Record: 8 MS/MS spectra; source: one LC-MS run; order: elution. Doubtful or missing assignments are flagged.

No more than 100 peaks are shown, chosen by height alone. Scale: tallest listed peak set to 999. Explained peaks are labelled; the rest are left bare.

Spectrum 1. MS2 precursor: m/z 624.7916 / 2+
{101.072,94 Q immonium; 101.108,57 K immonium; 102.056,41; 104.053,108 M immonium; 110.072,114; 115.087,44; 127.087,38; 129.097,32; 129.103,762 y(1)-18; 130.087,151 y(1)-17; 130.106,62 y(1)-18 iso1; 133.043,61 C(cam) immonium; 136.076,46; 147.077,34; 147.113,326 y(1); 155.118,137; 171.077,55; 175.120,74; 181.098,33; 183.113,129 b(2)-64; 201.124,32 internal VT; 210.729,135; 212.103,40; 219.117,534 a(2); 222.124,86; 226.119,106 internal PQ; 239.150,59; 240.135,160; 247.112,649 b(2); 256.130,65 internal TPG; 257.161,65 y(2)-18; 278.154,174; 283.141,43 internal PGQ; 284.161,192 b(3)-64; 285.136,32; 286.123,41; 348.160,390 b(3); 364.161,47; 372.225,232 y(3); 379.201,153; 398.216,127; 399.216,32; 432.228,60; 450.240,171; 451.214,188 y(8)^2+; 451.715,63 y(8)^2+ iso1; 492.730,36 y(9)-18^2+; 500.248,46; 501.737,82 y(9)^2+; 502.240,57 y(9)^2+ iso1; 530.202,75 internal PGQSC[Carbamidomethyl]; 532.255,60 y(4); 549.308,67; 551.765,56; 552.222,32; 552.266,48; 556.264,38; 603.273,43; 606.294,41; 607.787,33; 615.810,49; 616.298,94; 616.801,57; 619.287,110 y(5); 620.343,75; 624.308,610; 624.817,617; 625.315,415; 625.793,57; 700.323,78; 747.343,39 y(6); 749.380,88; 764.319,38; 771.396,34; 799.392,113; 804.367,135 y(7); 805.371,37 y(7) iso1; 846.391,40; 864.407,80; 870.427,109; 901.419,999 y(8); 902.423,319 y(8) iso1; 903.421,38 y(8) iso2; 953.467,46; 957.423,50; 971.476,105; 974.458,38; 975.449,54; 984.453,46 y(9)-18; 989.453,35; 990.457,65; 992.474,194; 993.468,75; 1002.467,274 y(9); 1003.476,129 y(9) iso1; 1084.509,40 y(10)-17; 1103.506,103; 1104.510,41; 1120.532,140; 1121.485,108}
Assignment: M[Oxidation]VTPGQSC[Carbamidomethyl]PQK
Confidence: 99%
Other candidates: none in contention
PTMs: oxidation on M1 and carbamidomethylation on C8; Theoretical neutral mass: 1247.5638 Da; Explained intensity: 53%; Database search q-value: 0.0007; Source protein: Fructose-bisphosphate aldolase (LOC116288771, A0A6P8H7K2); Termini: one end was not made by the enzyme

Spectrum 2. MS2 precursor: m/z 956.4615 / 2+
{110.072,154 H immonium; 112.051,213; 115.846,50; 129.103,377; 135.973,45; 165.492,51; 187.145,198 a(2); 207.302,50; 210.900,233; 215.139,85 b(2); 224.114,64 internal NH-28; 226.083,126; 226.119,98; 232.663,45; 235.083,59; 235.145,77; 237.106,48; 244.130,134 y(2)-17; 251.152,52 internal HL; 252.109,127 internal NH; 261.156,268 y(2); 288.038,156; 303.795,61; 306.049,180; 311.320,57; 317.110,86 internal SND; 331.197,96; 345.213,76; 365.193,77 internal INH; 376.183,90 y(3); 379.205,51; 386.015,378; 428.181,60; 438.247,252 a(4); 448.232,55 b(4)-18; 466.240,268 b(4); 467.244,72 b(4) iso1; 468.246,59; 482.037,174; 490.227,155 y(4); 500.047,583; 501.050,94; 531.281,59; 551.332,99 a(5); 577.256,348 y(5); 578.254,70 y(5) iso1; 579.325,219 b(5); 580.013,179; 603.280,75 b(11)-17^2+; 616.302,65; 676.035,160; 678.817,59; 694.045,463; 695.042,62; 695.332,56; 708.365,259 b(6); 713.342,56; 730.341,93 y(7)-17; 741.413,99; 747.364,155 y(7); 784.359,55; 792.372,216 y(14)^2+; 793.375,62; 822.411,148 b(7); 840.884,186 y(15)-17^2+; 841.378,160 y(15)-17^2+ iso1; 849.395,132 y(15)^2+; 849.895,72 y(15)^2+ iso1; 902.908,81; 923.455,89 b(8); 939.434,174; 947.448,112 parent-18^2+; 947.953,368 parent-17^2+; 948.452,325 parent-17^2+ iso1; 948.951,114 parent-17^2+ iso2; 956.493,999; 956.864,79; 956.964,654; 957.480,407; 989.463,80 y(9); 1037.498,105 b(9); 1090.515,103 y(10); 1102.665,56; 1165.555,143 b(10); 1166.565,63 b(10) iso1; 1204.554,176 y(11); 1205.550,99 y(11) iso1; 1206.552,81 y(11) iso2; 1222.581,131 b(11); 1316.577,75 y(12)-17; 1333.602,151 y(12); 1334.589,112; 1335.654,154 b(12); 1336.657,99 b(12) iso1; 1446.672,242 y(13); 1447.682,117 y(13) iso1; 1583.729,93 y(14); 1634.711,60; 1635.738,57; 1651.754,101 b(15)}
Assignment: TINHLENTNQGLSNDKN
Confidence: 99%
Other candidates: none in contention
PTMs: none; Theoretical neutral mass: 1910.9082 Da; Explained intensity: 49%; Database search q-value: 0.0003; Source protein: Major antigen-like (LOC116302485, A0A6P8ILG1); Termini: one end was not made by the enzyme

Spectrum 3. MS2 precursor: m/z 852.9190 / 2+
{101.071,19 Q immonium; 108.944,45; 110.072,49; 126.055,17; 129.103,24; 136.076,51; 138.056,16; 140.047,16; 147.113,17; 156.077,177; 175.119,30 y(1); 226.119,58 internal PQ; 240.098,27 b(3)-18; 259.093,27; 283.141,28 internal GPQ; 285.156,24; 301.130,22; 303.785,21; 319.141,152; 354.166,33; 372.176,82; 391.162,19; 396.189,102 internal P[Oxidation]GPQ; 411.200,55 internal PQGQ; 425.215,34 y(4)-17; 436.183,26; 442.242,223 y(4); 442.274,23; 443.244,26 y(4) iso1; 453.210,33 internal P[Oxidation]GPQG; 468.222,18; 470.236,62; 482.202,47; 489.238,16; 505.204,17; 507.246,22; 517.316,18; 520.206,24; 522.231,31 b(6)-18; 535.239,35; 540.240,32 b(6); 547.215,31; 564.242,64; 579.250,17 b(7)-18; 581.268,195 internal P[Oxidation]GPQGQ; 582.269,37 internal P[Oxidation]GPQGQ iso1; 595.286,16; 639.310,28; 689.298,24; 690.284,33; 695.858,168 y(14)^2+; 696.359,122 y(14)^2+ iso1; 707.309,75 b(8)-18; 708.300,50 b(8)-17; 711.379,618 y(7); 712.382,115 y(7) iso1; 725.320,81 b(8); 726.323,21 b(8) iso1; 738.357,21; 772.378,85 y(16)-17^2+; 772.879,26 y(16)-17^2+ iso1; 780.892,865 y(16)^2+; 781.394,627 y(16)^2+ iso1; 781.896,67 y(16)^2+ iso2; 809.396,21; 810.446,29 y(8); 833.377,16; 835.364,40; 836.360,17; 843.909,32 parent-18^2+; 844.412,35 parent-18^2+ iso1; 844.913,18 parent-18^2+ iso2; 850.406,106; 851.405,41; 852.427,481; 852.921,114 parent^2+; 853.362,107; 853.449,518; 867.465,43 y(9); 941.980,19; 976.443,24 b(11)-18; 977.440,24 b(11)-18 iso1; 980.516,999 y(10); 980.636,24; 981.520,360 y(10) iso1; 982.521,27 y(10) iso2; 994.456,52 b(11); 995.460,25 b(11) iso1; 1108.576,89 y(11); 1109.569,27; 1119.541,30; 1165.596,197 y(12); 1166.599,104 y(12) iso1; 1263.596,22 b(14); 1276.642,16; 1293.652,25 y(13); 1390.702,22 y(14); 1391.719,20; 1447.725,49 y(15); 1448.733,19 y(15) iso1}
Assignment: GSP[Oxidation]GPQGQP[Oxidation]GVP[Oxidation]GVP[Oxidation]GPR
Confidence: 70%
Other candidates: none in contention

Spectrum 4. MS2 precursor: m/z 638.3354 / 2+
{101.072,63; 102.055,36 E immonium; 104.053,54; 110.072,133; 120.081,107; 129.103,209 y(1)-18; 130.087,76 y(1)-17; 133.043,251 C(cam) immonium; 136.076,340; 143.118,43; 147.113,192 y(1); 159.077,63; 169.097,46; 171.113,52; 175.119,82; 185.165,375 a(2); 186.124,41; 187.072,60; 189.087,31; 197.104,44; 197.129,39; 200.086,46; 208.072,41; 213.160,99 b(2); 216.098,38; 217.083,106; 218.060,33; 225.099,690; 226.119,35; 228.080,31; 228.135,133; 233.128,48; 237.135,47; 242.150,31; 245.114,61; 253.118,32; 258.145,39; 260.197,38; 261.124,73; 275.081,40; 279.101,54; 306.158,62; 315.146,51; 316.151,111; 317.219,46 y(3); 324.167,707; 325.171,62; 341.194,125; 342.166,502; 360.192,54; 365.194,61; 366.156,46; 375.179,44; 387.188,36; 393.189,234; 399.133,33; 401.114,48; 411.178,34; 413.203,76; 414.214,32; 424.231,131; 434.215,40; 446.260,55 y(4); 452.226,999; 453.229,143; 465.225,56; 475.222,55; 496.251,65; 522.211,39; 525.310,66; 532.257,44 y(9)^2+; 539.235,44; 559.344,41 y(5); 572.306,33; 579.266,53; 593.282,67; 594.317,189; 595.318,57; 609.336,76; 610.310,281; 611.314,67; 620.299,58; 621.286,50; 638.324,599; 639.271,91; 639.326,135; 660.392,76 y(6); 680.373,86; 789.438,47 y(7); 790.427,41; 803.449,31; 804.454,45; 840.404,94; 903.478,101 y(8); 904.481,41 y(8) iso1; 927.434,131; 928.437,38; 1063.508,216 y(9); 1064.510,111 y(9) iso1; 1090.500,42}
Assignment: LVC[Carbamidomethyl]NETLEAVK
Confidence: 90%
Other candidates: none in contention
PTMs: carbamidomethylation on C3; Theoretical neutral mass: 1274.6540 Da; Explained intensity: 18%; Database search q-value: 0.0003; Source protein: Histone-binding protein N1/N2-like isoform X1 (LOC116293519, A0A6P8HW04); Termini: one end was not made by the enzyme

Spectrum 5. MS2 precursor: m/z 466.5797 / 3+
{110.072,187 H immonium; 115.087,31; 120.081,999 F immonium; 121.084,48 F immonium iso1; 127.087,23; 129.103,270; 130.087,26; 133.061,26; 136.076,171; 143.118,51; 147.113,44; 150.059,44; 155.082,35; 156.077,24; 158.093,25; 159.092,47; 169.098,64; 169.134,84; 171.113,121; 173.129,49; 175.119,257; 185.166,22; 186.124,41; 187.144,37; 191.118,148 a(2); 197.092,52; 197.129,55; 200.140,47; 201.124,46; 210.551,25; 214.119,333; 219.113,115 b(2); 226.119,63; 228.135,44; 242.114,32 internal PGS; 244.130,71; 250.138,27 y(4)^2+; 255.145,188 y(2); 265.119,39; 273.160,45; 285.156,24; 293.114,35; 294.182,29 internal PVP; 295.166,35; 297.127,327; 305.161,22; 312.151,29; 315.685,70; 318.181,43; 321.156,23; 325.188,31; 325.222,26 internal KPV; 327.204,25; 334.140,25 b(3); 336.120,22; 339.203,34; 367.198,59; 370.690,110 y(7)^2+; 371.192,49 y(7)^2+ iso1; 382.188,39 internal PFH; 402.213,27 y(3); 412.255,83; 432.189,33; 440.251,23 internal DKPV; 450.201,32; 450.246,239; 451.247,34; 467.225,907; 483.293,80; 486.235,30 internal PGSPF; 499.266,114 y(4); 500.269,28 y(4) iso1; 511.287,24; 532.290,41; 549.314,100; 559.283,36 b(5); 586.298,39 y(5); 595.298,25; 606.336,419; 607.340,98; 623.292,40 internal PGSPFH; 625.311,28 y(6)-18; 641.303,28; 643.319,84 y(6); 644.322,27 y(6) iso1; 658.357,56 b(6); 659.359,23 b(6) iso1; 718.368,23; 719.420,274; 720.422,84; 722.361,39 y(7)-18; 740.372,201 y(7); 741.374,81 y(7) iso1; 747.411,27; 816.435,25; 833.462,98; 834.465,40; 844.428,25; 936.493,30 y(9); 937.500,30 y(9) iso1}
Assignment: FADKPVPGSPFHV
Confidence: 99%
Other candidates: none in contention
PTMs: none; Theoretical neutral mass: 1396.7139 Da; Explained intensity: 34%; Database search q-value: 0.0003; Source protein: Filamin-A-like (LOC116305872, A0A6P8IWE9); Termini: one end was not made by the enzyme

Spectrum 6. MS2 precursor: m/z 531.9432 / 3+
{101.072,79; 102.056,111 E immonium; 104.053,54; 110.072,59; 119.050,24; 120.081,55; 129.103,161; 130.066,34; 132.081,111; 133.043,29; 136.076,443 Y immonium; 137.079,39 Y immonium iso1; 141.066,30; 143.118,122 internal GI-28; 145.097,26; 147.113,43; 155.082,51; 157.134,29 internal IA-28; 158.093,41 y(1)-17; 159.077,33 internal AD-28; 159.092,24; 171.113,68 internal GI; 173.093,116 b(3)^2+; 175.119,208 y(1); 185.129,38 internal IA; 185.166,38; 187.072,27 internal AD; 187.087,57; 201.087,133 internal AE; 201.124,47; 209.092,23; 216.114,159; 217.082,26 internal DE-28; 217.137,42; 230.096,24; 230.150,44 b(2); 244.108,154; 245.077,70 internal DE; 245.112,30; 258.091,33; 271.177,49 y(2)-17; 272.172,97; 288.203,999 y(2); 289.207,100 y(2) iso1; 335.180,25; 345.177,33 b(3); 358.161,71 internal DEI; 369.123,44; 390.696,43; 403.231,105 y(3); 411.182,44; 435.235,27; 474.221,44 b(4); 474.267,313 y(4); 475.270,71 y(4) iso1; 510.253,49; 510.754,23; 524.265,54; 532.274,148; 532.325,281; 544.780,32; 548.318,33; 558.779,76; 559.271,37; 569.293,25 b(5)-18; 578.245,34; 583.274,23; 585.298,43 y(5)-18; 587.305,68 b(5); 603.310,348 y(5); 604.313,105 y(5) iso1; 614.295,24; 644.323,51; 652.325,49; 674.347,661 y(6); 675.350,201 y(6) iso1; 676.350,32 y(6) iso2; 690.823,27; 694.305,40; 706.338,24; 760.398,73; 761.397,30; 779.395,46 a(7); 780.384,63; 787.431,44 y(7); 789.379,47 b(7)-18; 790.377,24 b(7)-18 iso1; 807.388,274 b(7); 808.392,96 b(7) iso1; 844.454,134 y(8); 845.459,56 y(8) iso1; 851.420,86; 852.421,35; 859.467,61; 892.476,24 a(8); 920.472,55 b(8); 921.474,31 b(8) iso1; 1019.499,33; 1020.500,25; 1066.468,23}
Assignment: TKDEIYGIAEADLR
Confidence: 99%
Other candidates: none in contention
PTMs: none; Theoretical neutral mass: 1592.8046 Da; Explained intensity: 65%; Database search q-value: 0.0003; Source protein: Failed axon connections homolog (LOC116292858, A0A6P8HM51); Termini: one end was not made by the enzyme

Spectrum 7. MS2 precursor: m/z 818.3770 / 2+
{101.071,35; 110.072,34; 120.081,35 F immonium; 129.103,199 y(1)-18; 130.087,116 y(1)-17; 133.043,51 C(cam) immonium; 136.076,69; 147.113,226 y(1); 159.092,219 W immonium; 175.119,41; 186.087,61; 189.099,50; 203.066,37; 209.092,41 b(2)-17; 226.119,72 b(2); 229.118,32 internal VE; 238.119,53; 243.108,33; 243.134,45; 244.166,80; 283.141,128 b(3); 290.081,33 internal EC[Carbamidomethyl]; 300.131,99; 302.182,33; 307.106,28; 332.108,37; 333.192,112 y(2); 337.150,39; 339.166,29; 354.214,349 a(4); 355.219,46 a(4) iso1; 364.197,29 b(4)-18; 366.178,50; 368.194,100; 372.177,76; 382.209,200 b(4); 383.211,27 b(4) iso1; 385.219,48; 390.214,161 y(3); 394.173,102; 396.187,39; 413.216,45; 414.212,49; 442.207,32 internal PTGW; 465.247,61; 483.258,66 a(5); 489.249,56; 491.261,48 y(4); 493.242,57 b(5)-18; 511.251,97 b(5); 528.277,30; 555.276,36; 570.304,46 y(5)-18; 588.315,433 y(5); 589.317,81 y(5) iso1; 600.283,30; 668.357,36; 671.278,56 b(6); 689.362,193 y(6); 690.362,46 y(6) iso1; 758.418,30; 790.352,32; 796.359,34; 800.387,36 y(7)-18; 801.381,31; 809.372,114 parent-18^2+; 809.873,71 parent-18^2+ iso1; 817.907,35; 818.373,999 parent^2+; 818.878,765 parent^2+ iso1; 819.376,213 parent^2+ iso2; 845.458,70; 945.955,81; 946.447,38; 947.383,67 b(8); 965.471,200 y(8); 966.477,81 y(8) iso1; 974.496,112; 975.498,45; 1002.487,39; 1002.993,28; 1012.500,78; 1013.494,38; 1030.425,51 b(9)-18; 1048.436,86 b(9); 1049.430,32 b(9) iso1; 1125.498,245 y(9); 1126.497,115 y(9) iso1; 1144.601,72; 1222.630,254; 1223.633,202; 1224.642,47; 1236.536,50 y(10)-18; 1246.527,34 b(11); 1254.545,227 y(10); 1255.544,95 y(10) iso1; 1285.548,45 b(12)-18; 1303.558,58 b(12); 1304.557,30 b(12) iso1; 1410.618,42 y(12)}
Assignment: KN[Ammonia-loss]GVEC[Carbamidomethyl]FETPTGWK
Confidence: 75%
Other candidates: none in contention

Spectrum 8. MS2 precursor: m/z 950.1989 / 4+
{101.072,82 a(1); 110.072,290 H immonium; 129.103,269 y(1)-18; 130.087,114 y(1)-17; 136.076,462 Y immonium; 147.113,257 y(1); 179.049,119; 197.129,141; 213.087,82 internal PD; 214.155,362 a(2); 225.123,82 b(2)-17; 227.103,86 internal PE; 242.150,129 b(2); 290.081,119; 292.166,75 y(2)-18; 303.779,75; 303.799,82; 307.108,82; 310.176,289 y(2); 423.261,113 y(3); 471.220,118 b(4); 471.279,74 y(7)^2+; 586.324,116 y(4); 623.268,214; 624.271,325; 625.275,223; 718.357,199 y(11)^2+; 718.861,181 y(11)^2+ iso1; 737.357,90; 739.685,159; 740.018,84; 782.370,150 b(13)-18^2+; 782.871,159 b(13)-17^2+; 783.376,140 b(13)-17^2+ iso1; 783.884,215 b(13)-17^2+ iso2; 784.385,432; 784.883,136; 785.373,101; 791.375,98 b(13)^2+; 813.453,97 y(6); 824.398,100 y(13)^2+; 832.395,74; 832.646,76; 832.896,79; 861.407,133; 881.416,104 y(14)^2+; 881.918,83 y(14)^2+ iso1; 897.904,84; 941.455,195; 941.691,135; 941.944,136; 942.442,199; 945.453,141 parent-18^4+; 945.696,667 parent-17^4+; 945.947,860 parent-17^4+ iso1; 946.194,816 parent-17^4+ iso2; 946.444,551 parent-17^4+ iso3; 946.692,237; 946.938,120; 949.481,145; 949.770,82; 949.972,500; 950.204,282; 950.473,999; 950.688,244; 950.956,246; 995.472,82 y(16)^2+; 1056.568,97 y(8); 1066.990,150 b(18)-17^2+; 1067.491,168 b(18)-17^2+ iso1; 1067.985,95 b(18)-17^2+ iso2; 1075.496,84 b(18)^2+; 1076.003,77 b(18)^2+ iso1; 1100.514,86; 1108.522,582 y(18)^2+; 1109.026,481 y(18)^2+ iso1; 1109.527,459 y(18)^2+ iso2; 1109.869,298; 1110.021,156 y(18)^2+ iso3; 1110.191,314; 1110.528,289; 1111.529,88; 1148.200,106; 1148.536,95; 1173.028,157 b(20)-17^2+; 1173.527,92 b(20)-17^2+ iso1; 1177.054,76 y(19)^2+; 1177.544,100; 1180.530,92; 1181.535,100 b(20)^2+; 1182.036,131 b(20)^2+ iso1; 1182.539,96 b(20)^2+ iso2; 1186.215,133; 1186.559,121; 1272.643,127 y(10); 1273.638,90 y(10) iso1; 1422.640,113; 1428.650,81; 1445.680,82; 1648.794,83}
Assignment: QIDNPNYKGEWVHPEIDNPDYSEDKNLYLYK at M+1
Confidence: 95%
Other candidates: none in contention
PTMs: none; Theoretical neutral mass: 3795.7693 Da; Explained intensity: 56%; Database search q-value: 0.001; Source protein: Calreticulin (LOC116307343, A0A6P8J0L6)

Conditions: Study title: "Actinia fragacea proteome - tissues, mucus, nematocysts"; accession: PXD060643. Organism: Actinia fragacea. Experimental condition: extract: SDT buffer protein extract, trypsin digest. The protein sample was treated with trypsin for digestion. Instrument: Q Exactive HF, HCD.